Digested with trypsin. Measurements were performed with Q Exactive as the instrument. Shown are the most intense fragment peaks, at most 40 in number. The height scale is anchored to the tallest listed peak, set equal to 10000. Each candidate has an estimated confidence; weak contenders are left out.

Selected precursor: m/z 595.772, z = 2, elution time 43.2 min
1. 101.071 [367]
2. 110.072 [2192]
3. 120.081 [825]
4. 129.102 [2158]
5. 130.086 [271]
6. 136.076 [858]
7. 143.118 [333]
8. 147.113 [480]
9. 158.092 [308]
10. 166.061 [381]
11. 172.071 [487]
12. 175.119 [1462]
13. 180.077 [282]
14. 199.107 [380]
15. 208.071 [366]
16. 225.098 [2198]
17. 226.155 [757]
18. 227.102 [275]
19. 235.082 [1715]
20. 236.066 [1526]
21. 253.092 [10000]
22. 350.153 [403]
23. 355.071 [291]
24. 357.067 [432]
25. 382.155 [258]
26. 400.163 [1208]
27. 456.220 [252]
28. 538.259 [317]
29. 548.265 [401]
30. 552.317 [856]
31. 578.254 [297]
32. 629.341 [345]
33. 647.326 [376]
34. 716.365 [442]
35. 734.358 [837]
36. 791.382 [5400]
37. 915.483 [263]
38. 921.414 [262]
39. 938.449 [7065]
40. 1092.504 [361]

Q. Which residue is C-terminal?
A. Arginine, i.e. R.

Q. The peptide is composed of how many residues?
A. 10 residues.

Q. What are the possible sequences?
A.
* DHFGSVNC[+57.0215]VR: very strong

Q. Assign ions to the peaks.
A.
110.072: imm(H)
120.081: imm(F)
158.092: y1-NH3
175.119: y1
225.098: a2
235.082: b2-H2O
253.092: b2
382.155: b3-H2O
400.163: b3
538.259: y9^2+
548.265: y4
647.326: y5
734.358: y6
791.382: y7
921.414: y8-NH3
938.449: y8